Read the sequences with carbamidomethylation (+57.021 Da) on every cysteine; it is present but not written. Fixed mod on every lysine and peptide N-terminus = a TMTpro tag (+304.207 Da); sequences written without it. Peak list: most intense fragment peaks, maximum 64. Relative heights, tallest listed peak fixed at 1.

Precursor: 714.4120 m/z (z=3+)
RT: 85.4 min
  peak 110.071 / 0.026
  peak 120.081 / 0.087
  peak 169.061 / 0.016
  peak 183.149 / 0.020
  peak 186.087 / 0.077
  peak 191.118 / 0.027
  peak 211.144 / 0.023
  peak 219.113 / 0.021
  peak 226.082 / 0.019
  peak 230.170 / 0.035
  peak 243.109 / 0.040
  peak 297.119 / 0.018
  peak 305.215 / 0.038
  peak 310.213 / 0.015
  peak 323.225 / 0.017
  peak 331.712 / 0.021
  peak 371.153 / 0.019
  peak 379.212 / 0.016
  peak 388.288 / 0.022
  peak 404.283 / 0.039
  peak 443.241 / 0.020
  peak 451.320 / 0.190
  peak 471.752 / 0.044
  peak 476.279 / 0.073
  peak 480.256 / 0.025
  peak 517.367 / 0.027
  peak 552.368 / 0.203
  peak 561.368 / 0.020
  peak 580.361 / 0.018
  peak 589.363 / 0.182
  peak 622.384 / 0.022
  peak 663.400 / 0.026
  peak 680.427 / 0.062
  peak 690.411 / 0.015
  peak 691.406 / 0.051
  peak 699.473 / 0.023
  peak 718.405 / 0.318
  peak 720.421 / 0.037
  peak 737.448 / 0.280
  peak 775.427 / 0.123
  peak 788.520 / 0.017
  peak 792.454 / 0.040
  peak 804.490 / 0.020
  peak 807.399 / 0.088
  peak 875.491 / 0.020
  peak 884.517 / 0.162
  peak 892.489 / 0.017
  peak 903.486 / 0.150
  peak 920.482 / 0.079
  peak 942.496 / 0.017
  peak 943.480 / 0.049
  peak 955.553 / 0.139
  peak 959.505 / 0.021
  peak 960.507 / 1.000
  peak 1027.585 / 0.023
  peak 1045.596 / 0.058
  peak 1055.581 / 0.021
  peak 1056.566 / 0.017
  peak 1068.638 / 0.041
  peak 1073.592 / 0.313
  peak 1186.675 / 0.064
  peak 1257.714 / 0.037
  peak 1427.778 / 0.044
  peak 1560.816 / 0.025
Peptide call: GNLEGQGLIAFGQTK
How sure: firm, 99%
Competing matches: none
Modifications: only the fixed ones
Elemental formula: C83[13C]14H159N21[15N]4O28
Calculated monoisotopic mass: 2140.2137 Da
Explained intensity: 82%
Cleavages seen: 13 of 14
Neutral mass: 2140.214 Da
Peak identities: y_1 451.320, y_2 552.368, y_3 680.427, y_4 737.448, y_5 884.517, y_6 955.553, y_7 1068.638, b_2 476.279, b_3 589.363, b_4 718.405, b_5 775.427, b_6 903.486, b_7 960.507, b_8 1073.592, b_9 1186.675, b_10 1257.714, y_3-NH3 663.400, y_3-H2O^2 331.712, y_4-NH3 720.421, b_7-H2O 942.496, b_7-NH3 943.480, b_8-H2O 1055.581, b_8-NH3 1056.566, a_3 561.368, a_4 690.411, a_6 875.491, a_8 1045.596, internal GQ 186.087, internal AF-CO 191.118, internal AF 219.113, internal GQG 243.109, immonium F 120.081, cleaved tag 305.215

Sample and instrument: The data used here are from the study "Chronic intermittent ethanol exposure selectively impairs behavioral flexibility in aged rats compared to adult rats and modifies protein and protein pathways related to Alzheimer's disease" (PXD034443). Origin (species): Rattus norvegicus. Recorded for this sample: material: hippocampus; time: young adult (8 weeks old at start); tmt mix: ethanol gavage and water gavage rats; fraction: 9. Protease: trypsin. The instrument was Q Exactive HF.